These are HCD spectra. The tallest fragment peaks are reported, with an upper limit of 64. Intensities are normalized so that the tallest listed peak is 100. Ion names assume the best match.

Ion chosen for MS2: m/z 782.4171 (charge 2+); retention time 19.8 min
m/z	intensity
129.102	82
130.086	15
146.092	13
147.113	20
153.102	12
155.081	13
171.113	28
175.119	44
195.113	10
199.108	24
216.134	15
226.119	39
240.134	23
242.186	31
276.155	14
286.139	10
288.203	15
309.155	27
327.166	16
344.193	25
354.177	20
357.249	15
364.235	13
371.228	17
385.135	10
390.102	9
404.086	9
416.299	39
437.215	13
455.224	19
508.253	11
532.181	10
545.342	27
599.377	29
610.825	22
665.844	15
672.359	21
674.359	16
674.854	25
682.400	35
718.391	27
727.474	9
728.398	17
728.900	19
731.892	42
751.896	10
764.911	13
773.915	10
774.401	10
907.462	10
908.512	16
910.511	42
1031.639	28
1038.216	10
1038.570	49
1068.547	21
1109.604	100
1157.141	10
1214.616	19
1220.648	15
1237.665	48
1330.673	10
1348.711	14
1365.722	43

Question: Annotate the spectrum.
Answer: a2+ (171.113), y1+ (175.119), b2+ (199.108), internal-PQ (226.119), internal-KL (242.186), y2+ (288.203), b3-H2O+ (309.155), b3+ (327.166), internal-PQQ (354.177), internal-EKL (371.228), y3+ (416.299), b4-H2O+ (437.215), b4+ (455.224), b5-H2O+ (508.253), y4+ (545.342), y10-NH3++ (610.825), y11-H2O++ (674.359), y11-NH3++ (674.854), y5+ (682.400), y12++ (731.892), y7+ (910.511), y8+ (1038.570), y9+ (1109.604), y10-NH3+ (1220.648), y10+ (1237.665), y11+ (1365.722)

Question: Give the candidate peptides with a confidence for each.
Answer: TPQQAQEVHEKLR 99%

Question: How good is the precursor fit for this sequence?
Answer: Calculated m/z 782.4155 implies an error of +2.0 ppm.

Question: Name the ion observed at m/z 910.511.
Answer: The signal at m/z 910.511 corresponds to y7+, namely the last 7 residues (EVHEKLR), charge 1+.